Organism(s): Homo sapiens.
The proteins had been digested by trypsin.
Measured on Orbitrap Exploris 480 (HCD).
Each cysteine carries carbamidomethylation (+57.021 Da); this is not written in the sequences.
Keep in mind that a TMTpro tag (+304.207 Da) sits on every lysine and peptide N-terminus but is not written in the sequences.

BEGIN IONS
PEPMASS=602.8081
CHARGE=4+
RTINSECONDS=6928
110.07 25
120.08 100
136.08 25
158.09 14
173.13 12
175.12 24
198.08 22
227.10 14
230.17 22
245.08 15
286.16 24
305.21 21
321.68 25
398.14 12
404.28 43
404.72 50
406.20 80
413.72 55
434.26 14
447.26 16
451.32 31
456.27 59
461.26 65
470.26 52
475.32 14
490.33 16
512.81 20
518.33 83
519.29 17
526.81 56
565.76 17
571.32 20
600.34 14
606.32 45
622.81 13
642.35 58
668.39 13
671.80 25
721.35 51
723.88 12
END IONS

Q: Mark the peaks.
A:
ion	m/z
y1	175.12
y4	406.20
y5	519.29
y6	606.32
y7	721.35
b1	434.26
b2	571.32
b2++	286.16
b3	642.35
b3++	321.68
b5++	413.72
b6++	470.26
b7++	526.81
b8++	600.34
y1-NH3	158.09
b5-H2O++	404.72
b6-H2O++	461.26
int. DE	245.08
H immonium	110.07
F immonium	120.08
cleaved tag	305.21

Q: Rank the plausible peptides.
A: EHAPSIIFMDEIDSIGSSR
Estimated probability: 0.99

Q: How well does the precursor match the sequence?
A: The m/z should be 602.8076 in theory, so the error is +0.8 ppm.

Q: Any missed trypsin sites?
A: It has none.